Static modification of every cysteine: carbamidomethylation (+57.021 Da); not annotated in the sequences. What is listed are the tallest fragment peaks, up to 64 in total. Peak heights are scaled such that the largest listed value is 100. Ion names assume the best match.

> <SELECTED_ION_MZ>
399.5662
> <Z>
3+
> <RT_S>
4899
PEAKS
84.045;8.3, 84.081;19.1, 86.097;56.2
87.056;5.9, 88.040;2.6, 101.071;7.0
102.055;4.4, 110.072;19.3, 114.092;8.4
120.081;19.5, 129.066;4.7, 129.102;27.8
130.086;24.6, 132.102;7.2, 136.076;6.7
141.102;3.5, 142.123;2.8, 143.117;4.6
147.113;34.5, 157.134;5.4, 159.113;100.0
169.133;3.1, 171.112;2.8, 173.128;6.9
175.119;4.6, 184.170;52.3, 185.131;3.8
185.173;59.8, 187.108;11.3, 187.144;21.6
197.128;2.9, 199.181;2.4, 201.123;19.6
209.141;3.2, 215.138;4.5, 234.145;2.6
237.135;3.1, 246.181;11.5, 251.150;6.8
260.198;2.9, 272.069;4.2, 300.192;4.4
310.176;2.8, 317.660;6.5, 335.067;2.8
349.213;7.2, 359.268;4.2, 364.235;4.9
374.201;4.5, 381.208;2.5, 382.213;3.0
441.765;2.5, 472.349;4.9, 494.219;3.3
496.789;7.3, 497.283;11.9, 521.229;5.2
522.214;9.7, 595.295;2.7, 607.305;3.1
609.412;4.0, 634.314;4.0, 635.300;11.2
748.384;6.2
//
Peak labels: y1 +K = 147.113 | y2 +V = 246.181 | y3 +L = 359.268 | y4 +L = 472.349 | y5 +H = 609.412 | y7^2 +CL = 441.765 | b2 +SV = 187.108 | y1-H2O = 129.102 | y1-NH3 = 130.086 | y8-NH3^2 = 497.283 | a2 = 159.113 | LHL internal = 364.235 | imm. Q-NH3 = 84.045 | imm. K-NH3 = 84.081 | imm. L/I = 86.097 | imm. Q = 101.071 | imm. H = 110.072
Suggested sequence: SVQCLHLLVK - 99%
Mods: only the fixed ones
Chemical formula: C53H93N15O14S
Precursor error: +1.7 ppm
Intensity explained: 49%
Backbone bonds with an ion: 7 of 9
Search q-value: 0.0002
Source protein: Peptidyl-prolyl cis-trans isomerase (pinn-1, Q9N492)
Organism: Caenorhabditis elegans

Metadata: Species listed for the study: Caenorhabditis elegans and Homo sapiens. Enzymatic digestion was performed using trypsin. Instrument: Q Exactive HF, HCD.